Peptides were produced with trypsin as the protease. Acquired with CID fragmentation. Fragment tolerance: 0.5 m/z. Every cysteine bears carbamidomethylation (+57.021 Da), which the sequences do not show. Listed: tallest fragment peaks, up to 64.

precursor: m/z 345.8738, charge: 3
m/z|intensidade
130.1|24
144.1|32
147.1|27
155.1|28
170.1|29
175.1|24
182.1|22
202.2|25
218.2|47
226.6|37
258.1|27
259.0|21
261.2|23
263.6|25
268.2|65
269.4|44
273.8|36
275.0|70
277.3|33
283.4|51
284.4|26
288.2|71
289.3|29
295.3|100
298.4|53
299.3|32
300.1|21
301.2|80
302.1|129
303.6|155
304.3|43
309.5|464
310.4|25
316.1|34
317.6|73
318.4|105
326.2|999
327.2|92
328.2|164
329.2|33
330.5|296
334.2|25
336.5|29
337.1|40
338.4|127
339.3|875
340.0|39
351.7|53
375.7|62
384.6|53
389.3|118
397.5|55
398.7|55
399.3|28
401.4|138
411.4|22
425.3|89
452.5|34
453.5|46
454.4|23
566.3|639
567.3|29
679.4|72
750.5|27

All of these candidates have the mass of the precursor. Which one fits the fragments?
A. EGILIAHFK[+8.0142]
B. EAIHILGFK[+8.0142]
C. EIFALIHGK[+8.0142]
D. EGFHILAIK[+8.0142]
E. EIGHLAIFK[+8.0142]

Choose D, EGFHILAIK[+8.0142]. Matched ions (b and y): 5 for A, 5 for B, 5 for C, 12 for D and 5 for E.

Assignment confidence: 99%
Peak labels: y1 (155.1), y2 (268.2), b3 (334.2), y3 (339.3), y7 2+ (425.3), y4 (452.5), b5-H2O (566.3), b5-H2O isotope (567.3)